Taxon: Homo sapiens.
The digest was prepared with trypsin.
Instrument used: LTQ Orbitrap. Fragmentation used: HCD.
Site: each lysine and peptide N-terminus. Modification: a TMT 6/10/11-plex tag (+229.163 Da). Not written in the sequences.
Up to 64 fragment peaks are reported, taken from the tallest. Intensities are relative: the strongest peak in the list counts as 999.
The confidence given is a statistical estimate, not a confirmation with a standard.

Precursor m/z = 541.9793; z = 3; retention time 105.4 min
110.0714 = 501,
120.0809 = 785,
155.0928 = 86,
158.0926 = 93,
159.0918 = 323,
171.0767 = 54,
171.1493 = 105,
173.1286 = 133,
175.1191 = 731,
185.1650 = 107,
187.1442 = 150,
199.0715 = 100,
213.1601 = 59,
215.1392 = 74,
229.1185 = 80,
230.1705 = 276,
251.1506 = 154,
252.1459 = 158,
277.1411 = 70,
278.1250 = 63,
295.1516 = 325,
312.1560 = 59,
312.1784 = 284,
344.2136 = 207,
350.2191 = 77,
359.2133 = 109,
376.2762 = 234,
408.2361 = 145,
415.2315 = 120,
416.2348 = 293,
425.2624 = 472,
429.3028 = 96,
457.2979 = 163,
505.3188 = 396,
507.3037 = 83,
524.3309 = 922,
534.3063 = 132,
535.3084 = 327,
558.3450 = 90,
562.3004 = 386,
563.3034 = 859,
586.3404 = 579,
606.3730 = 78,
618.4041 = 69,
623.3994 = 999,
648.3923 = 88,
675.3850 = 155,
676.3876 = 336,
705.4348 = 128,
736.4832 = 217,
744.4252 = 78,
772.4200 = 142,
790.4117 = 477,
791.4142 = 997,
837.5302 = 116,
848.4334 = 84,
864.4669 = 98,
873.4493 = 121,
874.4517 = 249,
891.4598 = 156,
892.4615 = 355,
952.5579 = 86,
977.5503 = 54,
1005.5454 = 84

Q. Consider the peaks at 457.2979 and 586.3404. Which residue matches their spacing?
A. The residue matching the gap of 129.0425 is glutamate (E), residue mass 129.0426.

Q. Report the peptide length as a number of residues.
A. A total of 9 residues.

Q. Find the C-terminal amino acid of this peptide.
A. Lysine, written K.

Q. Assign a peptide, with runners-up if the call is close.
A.
1) NIEWFSIEK, 0.99

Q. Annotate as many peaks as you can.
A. 120.0809 [imm. F] | 586.3404 [b3] | 505.3188 [y2] | 159.0918 [imm. W] | 230.1705 [whole tag] | 376.2762 [y1] | 344.2136 [b1] | 457.2979 [b2] | 772.4200 [b4] | 705.4348 [y4] | 429.3028 [a2] | 558.3450 [a3] | 744.4252 [a4] | 618.4041 [y3]

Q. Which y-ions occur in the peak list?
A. y1, y2, y3 and y4.

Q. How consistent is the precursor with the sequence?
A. The theoretical m/z is 541.9764, which gives an error of +5.3 ppm.

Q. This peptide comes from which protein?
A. m7GpppN-mRNA hydrolase (DCP2, Q8IU60), residues 196 to 204.

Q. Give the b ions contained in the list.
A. b1, b2, b3 and b4.